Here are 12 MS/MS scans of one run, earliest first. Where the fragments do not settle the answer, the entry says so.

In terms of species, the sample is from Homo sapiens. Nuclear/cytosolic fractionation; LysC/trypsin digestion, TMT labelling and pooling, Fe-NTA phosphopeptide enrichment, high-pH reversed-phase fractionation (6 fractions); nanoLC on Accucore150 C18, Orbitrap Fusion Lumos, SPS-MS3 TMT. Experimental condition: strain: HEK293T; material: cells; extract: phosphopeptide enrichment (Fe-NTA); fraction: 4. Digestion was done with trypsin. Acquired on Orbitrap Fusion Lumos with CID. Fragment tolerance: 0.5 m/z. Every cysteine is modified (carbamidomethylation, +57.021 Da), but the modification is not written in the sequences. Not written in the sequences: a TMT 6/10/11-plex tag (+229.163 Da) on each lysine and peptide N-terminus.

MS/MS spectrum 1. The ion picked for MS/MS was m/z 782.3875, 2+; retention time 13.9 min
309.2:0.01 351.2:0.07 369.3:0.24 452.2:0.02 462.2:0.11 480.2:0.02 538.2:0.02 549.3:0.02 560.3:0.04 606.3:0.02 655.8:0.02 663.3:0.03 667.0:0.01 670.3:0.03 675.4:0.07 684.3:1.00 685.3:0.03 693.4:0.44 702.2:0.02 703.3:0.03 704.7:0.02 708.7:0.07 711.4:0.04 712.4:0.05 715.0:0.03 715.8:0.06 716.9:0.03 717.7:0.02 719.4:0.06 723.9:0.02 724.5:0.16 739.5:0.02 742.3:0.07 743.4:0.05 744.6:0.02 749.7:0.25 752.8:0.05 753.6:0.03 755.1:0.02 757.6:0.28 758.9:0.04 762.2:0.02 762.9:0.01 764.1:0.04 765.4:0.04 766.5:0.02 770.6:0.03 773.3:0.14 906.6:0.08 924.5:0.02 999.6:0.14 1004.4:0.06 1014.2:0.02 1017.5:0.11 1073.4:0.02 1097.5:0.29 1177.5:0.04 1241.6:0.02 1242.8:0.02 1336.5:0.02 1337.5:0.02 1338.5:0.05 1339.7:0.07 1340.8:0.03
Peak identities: 369.3 (y(3) +PPR); 1004.4 (y(6) +PKT(ph)); 560.3 (b(2) +YS(ph)); 351.2 (y(3)-H2O); 452.2 (y(4)-H3PO4); 906.6 (y(6)-H3PO4); 462.2 (b(2)-H3PO4); 1097.5 (b(5)-H3PO4); 1177.5 (b(5)-H2O); 773.3 (p-H2O++)
Best match: YS(ph)PKT(ph)PPR (confidence 0.99)
Modifications: phosphorylation on S2 and phosphorylation on T5 | Monoisotopic mass: 1562.7665 Da | Precursor error: -3.9 ppm | Bonds covered: 2 of 7 | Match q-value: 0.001 | Measured neutral mass: 1562.760 Da

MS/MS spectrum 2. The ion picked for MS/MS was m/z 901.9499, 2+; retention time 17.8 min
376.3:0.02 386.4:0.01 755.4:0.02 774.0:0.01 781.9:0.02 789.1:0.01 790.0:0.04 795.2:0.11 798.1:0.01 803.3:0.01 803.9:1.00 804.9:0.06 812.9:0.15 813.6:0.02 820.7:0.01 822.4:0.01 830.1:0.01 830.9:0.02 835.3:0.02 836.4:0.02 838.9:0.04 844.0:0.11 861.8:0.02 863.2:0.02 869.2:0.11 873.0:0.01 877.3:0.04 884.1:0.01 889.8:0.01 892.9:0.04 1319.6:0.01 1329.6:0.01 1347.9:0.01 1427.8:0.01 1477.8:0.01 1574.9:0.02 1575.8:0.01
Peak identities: 376.3 (y(1) +K); 1329.6 (b(9)-H3PO4); 892.9 (p-H2O++)
Best match: RS(ph)LT(ph)NSHLEK (confidence 0.55); else RS(ph)LTNS(ph)HLEK (confidence 0.20); else RSLT(ph)NS(ph)HLEK (confidence 0.10)
From protein: Sodium-coupled neutral amino acid symporter 1 (SLC38A1, Q9H2H9) | Location: 51-60 | Measured neutral mass: 1801.885 Da

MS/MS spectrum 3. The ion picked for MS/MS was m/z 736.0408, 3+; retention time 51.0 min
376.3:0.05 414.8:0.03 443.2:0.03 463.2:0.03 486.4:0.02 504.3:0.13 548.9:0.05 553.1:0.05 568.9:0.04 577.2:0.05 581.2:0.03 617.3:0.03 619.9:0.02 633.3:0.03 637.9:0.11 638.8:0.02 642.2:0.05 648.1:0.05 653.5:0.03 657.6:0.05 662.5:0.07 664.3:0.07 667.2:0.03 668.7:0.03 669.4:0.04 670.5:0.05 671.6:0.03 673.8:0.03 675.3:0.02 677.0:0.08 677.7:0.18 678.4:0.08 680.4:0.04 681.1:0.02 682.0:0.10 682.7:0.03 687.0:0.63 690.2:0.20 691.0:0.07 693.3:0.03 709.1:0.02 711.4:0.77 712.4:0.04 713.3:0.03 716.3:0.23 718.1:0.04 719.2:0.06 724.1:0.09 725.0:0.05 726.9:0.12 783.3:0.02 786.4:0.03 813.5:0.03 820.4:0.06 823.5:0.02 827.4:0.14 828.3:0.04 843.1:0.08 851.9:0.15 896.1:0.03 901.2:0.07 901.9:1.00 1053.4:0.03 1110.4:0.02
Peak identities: 376.3 (y(1) +K); 504.3 (y(2) +Q); 617.3 (y(3) +I); 548.9 (y(8)++); 827.4 (b(5)); 1053.4 (b(7) +PE); 1110.4 (b(8) +G); 851.9 (b(14)++); 843.1 (b(14)-H2O++); 690.2 (b(11)++ or y(11)++); 828.3 (b(5) iso1)
Best match: SS(ph)ITEPEGPNGPNIQK (confidence 0.65); else SSIT(ph)EPEGPNGPNIQK (confidence 0.15); else S(ph)SITEPEGPNGPNIQK (confidence 0.15)
From protein: Apoptosis-stimulating of p53 protein 2 (TP53BP2, Q13625) | Location: 736-751 | Measured neutral mass: 2205.101 Da

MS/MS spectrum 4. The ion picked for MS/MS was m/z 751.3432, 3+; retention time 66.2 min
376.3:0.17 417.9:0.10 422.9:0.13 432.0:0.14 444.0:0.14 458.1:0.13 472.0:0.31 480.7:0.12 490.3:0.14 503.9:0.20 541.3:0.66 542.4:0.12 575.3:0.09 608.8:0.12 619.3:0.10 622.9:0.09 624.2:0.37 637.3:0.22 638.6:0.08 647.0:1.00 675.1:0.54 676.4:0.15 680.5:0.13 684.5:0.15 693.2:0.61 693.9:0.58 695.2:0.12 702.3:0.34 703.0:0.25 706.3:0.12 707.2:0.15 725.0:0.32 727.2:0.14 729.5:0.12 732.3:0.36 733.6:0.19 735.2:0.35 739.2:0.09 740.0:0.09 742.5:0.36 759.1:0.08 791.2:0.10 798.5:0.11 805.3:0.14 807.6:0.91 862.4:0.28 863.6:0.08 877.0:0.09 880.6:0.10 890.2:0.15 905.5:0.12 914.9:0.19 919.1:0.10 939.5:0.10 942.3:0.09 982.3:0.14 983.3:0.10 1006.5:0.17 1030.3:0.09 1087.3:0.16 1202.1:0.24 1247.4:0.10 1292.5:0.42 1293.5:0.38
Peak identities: 490.3 (y(3) +WER); 637.3 (y(4) +F); 982.3 (y(7) +SEE); 1292.5 (y(11)); 647.0 (y(11)++); 759.1 (y(13)++ +SH); 807.6 (y(14)++ +P); 458.1 (b(2) +VE); 619.3 (y(4)-H2O); 862.4 (b(6)-H3PO4); 432.0 (b(6)-H3PO4++); 695.2 (b(12)-H3PO4++); 480.7 (b(6)++ or b(7)-H3PO4++); 541.3 (y(8)++ or b(3)-H3PO4); 863.6 (b(6)-H3PO4 iso1); 983.3 (y(7) iso1); 1293.5 (y(11) iso1)
Best match: VET(ph)PSHPGGVSEEFWER (confidence 0.85); else VETPS(ph)HPGGVSEEFWER (confidence 0.10)
Modifications: phosphorylation on T3 | Monoisotopic mass: 2251.0150 Da | Precursor error: -3.2 ppm | Bonds covered: 7 of 16 | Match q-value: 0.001 | From protein: Pre-mRNA-splicing factor ATP-dependent RNA helicase PRP16 (DHX38, Q92620) | Location: 115-131 | Measured neutral mass: 2251.008 Da

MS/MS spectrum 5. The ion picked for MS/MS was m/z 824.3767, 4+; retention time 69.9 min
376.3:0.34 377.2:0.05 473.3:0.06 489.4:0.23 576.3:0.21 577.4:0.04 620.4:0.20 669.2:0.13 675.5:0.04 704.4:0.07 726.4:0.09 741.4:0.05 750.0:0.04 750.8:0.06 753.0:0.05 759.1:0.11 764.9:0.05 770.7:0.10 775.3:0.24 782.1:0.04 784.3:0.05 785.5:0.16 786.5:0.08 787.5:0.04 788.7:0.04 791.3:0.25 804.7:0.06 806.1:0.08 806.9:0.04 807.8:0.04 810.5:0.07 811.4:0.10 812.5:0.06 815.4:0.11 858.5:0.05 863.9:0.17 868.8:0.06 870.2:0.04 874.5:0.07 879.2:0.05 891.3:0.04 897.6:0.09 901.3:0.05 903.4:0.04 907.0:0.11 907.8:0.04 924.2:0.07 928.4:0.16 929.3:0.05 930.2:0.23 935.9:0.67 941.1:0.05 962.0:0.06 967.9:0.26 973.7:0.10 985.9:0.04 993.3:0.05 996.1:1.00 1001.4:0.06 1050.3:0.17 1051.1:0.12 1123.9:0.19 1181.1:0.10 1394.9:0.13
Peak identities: 376.3 (y(1) +K); 489.4 (y(2) +I); 576.3 (y(3) +S); 704.4 (y(4) +Q); 874.5 (b(4)); 863.9 (b(10)++); 928.4 (b(11)++ +E); 985.9 (b(12)++ +D); 1050.3 (b(13)++ +E); 1123.9 (b(14)++ +F); 1181.1 (b(15)++ +N); 620.4 (b(7)-H3PO4++); 1001.4 (b(13)-H3PO4++); 669.2 (b(7)++ or b(8)-H3PO4++); 377.2 (y(1) iso1); 577.4 (y(3) iso1)
Best match: KLSSS(ph)S(ph)EPYEEDEFNDDQSIK (confidence 0.50); else KLSS(ph)S(ph)SEPYEEDEFNDDQSIK (confidence 0.15); else KLSS(ph)SS(ph)EPYEEDEFNDDQSIK (confidence 0.15); else KLS(ph)SSS(ph)EPYEEDEFNDDQSIK (confidence 0.05)
From protein: SWI/SNF-related matrix-associated actin-dependent regulator of chromatin subfamily A containing DEAD/H box 1 (SMARCAD1, Q9H4L7) | Location: 209-229 | Measured neutral mass: 3293.478 Da

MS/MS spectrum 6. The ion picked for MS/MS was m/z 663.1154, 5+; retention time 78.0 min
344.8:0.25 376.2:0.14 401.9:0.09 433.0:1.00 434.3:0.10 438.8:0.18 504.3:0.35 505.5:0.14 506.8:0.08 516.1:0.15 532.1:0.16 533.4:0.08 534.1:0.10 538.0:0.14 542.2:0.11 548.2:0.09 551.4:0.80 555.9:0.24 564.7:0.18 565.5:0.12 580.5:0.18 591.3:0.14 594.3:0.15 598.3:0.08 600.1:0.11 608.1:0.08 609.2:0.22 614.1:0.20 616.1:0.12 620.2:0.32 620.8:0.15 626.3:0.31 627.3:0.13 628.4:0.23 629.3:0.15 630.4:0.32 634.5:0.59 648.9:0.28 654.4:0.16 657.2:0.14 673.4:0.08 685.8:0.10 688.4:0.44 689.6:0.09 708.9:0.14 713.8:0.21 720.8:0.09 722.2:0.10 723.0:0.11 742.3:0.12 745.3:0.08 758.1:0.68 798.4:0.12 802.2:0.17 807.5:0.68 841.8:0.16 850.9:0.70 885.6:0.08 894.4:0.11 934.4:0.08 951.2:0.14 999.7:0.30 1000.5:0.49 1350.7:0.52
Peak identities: 376.2 (y(1) +K); 433.0 (y(2) +G); 504.3 (y(3) +A); 591.3 (y(4) +S); 688.4 (y(5) +P); 344.8 (y(5)++); 802.2 (y(6) +N); 401.9 (y(6)++); 551.4 (y(9)++ +PTT); 657.2 (y(11)++ +PD); 745.3 (b(5)); 850.9 (b(14)++); 614.1 (b(4)-H2O); 673.4 (b(11)-H3PO4++); 951.2 (b(17)-H3PO4++); 894.4 (b(16)-H3PO4++ or b(6)-H2O); 999.7 (b(18)-H3PO4++ or b(17)++); 689.6 (y(5) iso1)
Best match: EEGSLS(ph)DTEADAVSGQLPDPTTNPSAGK (confidence 0.60); else EEGS(ph)LSDTEADAVSGQLPDPTTNPSAGK (confidence 0.20); else EEGSLSDT(ph)EADAVSGQLPDPTTNPSAGK (confidence 0.10)
From protein: Leucine-rich repeat-containing protein 47 (LRRC47, Q8N1G4) | Location: 515-542 | Measured neutral mass: 3310.541 Da

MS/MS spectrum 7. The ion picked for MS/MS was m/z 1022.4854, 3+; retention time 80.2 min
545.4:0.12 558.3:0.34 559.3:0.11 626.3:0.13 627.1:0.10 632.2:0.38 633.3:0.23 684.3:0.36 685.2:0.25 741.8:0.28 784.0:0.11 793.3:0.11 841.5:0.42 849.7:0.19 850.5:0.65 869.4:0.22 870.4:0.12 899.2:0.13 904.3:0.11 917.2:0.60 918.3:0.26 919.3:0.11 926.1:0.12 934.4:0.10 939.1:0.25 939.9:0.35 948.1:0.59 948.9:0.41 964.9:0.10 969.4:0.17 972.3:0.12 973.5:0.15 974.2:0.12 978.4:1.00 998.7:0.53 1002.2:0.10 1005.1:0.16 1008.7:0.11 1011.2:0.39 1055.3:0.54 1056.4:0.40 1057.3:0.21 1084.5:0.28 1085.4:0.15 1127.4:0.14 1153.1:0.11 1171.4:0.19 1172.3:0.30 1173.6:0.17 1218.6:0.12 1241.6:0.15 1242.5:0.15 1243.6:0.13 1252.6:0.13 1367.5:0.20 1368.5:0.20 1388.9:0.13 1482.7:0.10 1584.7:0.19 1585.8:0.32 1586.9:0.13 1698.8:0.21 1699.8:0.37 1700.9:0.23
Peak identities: 545.4 (y(4)); 632.2 (y(5) +S); 917.2 (y(8) +PGM); 1084.5 (y(9) +S(ph)); 1171.4 (y(10) +S); 1367.5 (y(12) +PV); 684.3 (y(12)++); 741.8 (y(13)++ +N); 558.3 (b(3) +SQL); 869.4 (b(6) +PTL); 998.7 (b(7) +E); 1241.6 (b(9) +QD); 1584.7 (b(13)); 793.3 (b(13)++); 1698.8 (b(14) +N); 948.1 (b(16)++ +PV); 784.0 (b(13)-H2O++); 939.1 (b(16)-H2O++); 559.3 (b(3) iso1); 870.4 (b(6) iso1); 918.3 (y(8) iso1); 1085.4 (y(9) iso1); 1368.5 (y(12) iso1)
Best match: SQLPTLEQDGGTQNPVSS(ph)PGMSQELR (confidence 0.85)
Modifications: phosphorylation on S18 | Monoisotopic mass: 3064.4375 Da | Precursor error: -1.0 ppm | Bonds covered: 11 of 25 | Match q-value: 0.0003 | From protein: Transcriptional coactivator YAP1 (YAP1, P46937) | Location: 350-375 | Measured neutral mass: 3064.434 Da

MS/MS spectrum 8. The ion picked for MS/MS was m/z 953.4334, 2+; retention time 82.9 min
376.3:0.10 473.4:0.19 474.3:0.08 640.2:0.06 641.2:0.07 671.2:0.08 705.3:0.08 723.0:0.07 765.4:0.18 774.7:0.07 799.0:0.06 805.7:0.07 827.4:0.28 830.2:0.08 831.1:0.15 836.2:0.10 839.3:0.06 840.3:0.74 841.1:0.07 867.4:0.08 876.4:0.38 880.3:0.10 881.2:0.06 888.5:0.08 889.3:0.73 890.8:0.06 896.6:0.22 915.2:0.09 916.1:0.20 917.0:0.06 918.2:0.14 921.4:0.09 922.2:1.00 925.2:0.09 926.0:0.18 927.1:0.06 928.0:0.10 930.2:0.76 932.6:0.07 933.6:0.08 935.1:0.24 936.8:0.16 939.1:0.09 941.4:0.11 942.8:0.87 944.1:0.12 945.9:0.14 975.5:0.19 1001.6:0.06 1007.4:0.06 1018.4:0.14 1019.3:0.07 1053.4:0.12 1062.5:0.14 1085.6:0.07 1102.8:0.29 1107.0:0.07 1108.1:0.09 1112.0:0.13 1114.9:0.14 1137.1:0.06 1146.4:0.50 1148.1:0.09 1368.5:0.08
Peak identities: 376.3 (y(1) +K); 671.2 (y(4) +AS(ph)G); 930.2 (y(7) +MAG); 473.4 (y(8)-H3PO4++); 765.4 (b(5)-H3PO4)
Best match: MYS(ph)TALMAGAS(ph)GK (confidence 0.40); else MYST(ph)ALMAGAS(ph)GK (confidence 0.20)
Measured neutral mass: 1904.852 Da

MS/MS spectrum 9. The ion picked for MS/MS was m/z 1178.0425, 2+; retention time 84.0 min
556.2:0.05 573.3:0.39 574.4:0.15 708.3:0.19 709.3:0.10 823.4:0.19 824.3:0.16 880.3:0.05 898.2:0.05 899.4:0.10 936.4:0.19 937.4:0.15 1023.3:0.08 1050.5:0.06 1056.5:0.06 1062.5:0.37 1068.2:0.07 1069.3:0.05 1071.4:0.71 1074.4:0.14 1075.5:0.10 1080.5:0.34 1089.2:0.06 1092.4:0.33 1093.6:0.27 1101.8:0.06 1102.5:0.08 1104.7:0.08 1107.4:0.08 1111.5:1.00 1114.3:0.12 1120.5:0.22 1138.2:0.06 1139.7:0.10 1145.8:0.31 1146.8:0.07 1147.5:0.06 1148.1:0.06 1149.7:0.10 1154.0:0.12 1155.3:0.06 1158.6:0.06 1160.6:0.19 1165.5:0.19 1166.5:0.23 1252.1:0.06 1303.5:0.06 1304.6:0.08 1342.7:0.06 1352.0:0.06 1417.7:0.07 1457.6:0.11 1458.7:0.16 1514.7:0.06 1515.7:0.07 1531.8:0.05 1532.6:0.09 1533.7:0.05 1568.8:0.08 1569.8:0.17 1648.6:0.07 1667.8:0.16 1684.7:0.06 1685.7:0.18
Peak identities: 573.3 (y(5)); 898.2 (y(8) +GST(ph)); 1165.5 (y(11) +PGL); 1532.6 (y(14) +ISS(ph)); 708.3 (b(4)); 823.4 (b(5) +D); 936.4 (b(6) +I); 1457.6 (b(11)); 556.2 (y(5)-NH3); 880.3 (y(8)-H2O); 1050.5 (y(10)-H2O); 1147.5 (y(11)-H2O); 1515.7 (y(14)-NH3); 1092.4 (b(8)-H3PO4); 1684.7 (b(14)-H3PO4); 574.4 (y(5) iso1); 709.3 (b(4) iso1); 1093.6 (b(8)-H3PO4 iso1); 1533.7 (y(14) iso1)
Best match: SIYDDISS(ph)PGLGST(ph)PLTSR (confidence 0.70); else SIYDDISS(ph)PGLGS(ph)TPLTSR (confidence 0.15)
From protein: Nucleoporin NUP35 (NUP35, Q8NFH5) | Location: 93-111 | Measured neutral mass: 2354.070 Da

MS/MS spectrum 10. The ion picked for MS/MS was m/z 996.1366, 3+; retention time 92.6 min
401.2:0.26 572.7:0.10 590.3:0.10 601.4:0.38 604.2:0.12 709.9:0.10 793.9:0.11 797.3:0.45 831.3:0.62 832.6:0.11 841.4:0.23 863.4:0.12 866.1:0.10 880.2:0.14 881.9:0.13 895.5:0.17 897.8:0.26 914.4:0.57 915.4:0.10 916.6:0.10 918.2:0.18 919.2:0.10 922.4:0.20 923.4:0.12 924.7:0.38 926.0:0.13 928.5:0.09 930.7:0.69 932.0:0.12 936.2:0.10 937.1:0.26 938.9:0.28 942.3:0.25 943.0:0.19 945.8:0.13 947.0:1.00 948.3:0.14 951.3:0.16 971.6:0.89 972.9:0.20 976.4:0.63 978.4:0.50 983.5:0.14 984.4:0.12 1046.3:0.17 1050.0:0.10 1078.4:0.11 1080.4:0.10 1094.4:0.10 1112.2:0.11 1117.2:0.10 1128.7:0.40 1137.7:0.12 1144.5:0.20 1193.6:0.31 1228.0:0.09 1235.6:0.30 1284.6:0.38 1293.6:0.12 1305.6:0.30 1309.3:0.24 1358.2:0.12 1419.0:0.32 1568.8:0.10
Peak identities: 401.2 (y(3) +EPR); 601.4 (y(5) +SI); 797.3 (y(7) +PV); 978.4 (y(8) +T(ph)); 1235.6 (y(11) +GEA); 1568.8 (y(14) +SVM(ox)); 841.4 (y(15)++ +L); 1078.4 (y(19)++); 831.3 (b(6)); 1305.6 (b(10)); 1193.6 (b(20)++); 1293.6 (b(22)++ +SI); 1080.4 (y(10)-H3PO4); 914.4 (b(7)-H3PO4); 793.9 (b(13)-H2O++); 1046.3 (b(18)-H3PO4++); 1309.3 (b(23)-H3PO4++); 1228.0 (y(22)++ or b(21)-H2O++); 1284.6 (b(22)-H2O++ or y(12)-H3PO4); 1358.2 (b(23)++ or b(24)-H3PO4++); 915.4 (b(7)-H3PO4 iso1)
Best match: TNSAEVT(ph)PPVLSVM(ox)GEAT(ph)PVSIEPR (confidence 0.85)
Modifications: phosphorylation on T7, oxidation on M14 and phosphorylation on T18 | Monoisotopic mass: 2985.4010 Da | Precursor error: -4.4 ppm | Bonds covered: 8 of 24 | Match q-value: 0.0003 | From protein: Mitotic deacetylase-associated SANT domain protein (MIDEAS, Q6PJG2) | Location: 698-722 | Measured neutral mass: 2985.388 Da

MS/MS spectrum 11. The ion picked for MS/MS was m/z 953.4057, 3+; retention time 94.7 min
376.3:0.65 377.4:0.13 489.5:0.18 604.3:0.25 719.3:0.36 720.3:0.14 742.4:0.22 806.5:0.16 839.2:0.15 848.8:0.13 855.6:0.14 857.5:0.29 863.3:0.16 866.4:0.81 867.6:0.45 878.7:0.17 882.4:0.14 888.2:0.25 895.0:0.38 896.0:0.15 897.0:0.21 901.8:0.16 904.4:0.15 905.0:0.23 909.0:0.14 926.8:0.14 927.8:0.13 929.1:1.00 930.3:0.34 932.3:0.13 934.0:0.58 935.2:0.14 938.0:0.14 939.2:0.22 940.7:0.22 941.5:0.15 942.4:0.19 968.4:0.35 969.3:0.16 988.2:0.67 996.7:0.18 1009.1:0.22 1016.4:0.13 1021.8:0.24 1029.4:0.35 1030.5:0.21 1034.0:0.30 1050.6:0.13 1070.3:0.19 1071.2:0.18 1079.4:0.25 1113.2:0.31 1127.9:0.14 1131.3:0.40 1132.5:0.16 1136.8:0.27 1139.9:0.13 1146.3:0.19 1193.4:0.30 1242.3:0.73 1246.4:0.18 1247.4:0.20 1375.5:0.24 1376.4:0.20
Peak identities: 376.3 (y(1) +K); 604.3 (y(3) +DL); 719.3 (y(4) +D); 866.4 (y(5) +F); 1029.4 (y(6) +Y); 742.4 (y(10)++); 968.4 (b(6)); 1131.3 (b(7) +Y); 1246.4 (b(8) +D); 1375.5 (b(9) +E); 1070.3 (b(15)++); 1242.3 (b(18)++ +DDL); 897.0 (y(13)-H3PO4++); 1021.8 (b(15)-H3PO4++); 1079.4 (b(16)-H3PO4++); 1136.8 (b(17)-H3PO4++); 1193.4 (b(18)-H3PO4++); 996.7 (b(14)++ or y(15)-H3PO4++); 1127.9 (b(16)++ or y(17)-H3PO4++); 377.4 (y(1) iso1); 720.3 (y(4) iso1); 867.6 (y(5) iso1); 969.3 (b(6) iso1); 1030.5 (y(6) iso1); 1132.5 (b(7) iso1); 1376.4 (b(9) iso1)
Best match: EM(ox)FDAEYDEGES(ph)TYFDDLK (confidence 0.75); else EM(ox)FDAEYDEGEST(ph)YFDDLK (confidence 0.20)
From protein: Ribosome biogenesis protein BMS1 homolog (BMS1, Q14692) | Location: 834-852 | Measured neutral mass: 2857.195 Da

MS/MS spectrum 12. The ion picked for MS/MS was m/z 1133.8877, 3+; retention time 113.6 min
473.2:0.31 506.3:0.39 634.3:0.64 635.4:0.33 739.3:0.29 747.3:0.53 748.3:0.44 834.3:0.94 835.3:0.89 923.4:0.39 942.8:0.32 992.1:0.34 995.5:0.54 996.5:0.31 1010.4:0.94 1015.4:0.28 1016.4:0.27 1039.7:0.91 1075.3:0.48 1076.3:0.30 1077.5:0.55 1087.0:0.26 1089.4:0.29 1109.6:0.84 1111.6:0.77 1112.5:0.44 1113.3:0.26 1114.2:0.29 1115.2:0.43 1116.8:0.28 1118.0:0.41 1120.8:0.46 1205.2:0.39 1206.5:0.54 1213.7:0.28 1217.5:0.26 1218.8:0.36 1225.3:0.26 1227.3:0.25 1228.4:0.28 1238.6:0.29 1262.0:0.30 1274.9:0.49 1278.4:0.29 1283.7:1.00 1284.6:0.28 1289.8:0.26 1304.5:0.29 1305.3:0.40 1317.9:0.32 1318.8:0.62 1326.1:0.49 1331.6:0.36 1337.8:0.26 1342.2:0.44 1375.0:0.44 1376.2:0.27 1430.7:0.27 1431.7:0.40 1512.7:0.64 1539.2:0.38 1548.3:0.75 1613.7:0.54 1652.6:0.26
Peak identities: 506.3 (y(4)); 634.3 (y(5) +Q); 747.3 (y(6) +L); 834.3 (y(7) +S); 1331.6 (y(25)++); 739.3 (b(5)); 1010.4 (b(8) +SAL); 1111.6 (b(9) +T); 992.1 (b(18)++); 1227.3 (b(22)++); 1283.7 (b(23)++ +L); 1512.7 (b(27)++); 1613.7 (b(29)++ +AM); 473.2 (b(3)-H3PO4); 1039.7 (b(19)-H2O++); 1278.4 (b(24)-H3PO4++ or y(24)-H2O++); 635.4 (y(5) iso1); 1112.5 (b(9) iso1)
Best match: SSS(ph)PASALTPEGEATSVTLVEELSLQEAMR (confidence 0.60); else SS(ph)SPASALTPEGEATSVTLVEELSLQEAMR (confidence 0.15); else S(ph)SSPASALTPEGEATSVTLVEELSLQEAMR (confidence 0.05); else SSSPAS(ph)ALTPEGEATSVTLVEELSLQEAMR (confidence 0.05)
From protein: Sal-like protein 2 (SALL2, Q9Y467) | Location: 872-901 | Measured neutral mass: 3398.641 Da